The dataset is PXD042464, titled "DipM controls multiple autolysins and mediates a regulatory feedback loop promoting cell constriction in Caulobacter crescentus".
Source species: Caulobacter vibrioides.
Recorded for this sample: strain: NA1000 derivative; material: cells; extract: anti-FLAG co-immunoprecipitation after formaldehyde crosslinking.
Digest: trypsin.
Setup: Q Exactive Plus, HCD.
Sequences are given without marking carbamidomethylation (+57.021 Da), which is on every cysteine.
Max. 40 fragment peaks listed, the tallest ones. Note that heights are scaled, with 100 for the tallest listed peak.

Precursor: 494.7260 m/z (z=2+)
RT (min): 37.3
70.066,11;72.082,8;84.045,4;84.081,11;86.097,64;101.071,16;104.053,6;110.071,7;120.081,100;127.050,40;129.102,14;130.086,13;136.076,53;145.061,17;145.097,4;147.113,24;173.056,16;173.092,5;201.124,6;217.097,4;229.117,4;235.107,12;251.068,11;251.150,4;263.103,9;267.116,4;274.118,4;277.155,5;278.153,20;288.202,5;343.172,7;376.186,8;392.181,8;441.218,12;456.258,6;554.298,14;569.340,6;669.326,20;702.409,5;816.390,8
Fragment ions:
- 84.08: Imm-K-NH3
- 86.10: Imm-L/I
- 104.05: Imm-M
- 120.08: Imm-F
- 129.10: y1-H2O
- 130.09: y1-NH3
- 136.08: Imm-Y
- 145.06: a2
- 147.11: y1
- 173.06: b2
- 201.12: internal DL-CO
- 229.12: internal DL
- 235.11: internal DF-CO
- 263.10: internal DF
- 277.16: internal LY
- 278.15: y2
- 376.19: internal FDL
- 392.18: internal DLY
- 441.22: y3
- 554.30: y4
- 669.33: y5
- 816.39: y6
Leading candidate: GDFDLYMK, probability 0.99
Calculated mass: 987.4372 Da
Cleavages seen: 6 of 7
From protein: Microsomal dipeptidase (CCNA_02832, A0A0H3CAT8)
Species: Caulobacter vibrioides